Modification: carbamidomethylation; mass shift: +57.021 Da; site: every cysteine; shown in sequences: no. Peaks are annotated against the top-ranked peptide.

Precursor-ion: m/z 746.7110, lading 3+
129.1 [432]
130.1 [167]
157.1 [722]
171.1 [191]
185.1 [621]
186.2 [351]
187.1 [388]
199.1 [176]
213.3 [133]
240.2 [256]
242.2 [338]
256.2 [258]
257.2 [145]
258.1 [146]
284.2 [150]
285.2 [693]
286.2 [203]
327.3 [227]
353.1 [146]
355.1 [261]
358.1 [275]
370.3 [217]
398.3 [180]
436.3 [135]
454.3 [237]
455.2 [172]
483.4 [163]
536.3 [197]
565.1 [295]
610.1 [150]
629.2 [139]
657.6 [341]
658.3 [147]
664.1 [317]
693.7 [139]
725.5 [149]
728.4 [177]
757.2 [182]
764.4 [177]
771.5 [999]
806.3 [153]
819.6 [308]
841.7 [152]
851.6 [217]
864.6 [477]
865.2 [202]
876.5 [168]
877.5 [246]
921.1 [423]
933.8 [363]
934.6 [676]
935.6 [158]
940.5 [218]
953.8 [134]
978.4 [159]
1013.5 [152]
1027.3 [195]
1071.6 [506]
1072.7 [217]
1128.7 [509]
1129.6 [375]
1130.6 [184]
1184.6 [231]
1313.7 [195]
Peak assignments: 129.1 a2, 157.1 b2, 285.2 b3, 358.1 y11 3+, 370.3 a4, 398.3 b4, 483.4 a5, 536.3 y11 2+, 657.6 y13 2+, 764.4 y8, 771.5 y15 2+, 864.6 y17 2+, 877.5 y9, 921.1 y18 2+, 934.6 y10, 935.6 y10 isotope, 953.8 b19 2+, 1071.6 y11, 1072.7 y11 isotope, 1184.6 y12, 1313.7 y13
Assignment: VGQIIGEPMELHGLSSGAETGR
Match confidence: near certain, 99%
PTMs: none | Molecular formula: C94H156N28O33S | Monoisotopic mass: 2237.1110 Da | Precursor error: +0.1 ppm | Share of listed intensity explained: 44% | Bonds covered: 12 of 21 | Source protein: Oligopeptide transport ATP-binding protein AppF (MSMEG_0639, A0QQ61) | Residues: 112-133 | Species: Mycolicibacterium smegmatis | Order not shown by the fragments: V1-G2, G6-E7, P8-M9, S15-E19, T20-R22

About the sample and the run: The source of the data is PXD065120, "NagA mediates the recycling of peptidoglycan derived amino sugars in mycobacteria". The sample analysed here came from Mycolicibacterium smegmatis. Cleaved with trypsin. Instrument for these spectra: Orbitrap Fusion. The fragment scans are low resolution (about ±0.5 m/z).